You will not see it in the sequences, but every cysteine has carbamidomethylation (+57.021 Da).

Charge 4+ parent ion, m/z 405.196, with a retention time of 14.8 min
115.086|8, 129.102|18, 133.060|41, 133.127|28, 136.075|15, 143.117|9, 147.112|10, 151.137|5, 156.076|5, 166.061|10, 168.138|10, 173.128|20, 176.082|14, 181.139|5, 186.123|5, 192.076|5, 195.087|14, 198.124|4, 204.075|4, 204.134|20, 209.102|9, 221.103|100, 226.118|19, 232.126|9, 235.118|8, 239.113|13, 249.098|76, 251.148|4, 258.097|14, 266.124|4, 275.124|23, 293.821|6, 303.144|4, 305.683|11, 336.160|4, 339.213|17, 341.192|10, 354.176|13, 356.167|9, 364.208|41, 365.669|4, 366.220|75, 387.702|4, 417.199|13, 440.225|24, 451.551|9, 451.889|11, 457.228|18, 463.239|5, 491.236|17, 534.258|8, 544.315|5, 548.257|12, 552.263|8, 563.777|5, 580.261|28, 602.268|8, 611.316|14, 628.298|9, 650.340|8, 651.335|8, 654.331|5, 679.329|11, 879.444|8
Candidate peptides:
#1 (-17.03)-QHPQQHPQNQAHGK, probability 99%
Mods: cyclisation to pyroglutamate on the N-terminus | Elemental formula: C68H100N26O21 | Calculated monoisotopic mass: 1616.7556 Da | Intensity explained: 37% | Observed mass: 1616.755 Da | Order not shown by the fragments: Q1-H2, P3-Q5, P7-Q8, N9-A11
Peak identities: y1 at 147.11 | y2 at 204.13 | y3 at 341.19 | y6 at 654.33 | y8 at 879.44 | y8(2+) at 440.23 | y8(3+) at 293.82 | y12(3+) at 457.23 | b2 at 249.10 | b5 at 602.27 | y1-H2O at 129.10 | y2-H2O at 186.12 | y11-NH3(2+) at 628.30 | a2 at 221.10 | int AHG at 266.12 | int PQQ at 354.18 | int HPQQ at 491.24

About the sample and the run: The analysed material came from Homo sapiens. Sample conditions: strain: HCA2-hTert; material: primary fibroblasts; genotype: ATG5 knockout; treatment: heavy SILAC labeling (13C6 Arg, 13C6 Lys); time: 4 days of labeling; medium: SILAC MEM with 15% dialyzed FBS; setting: confluent quiescent culture; fraction: 3. Peptide fragmentation: HCD.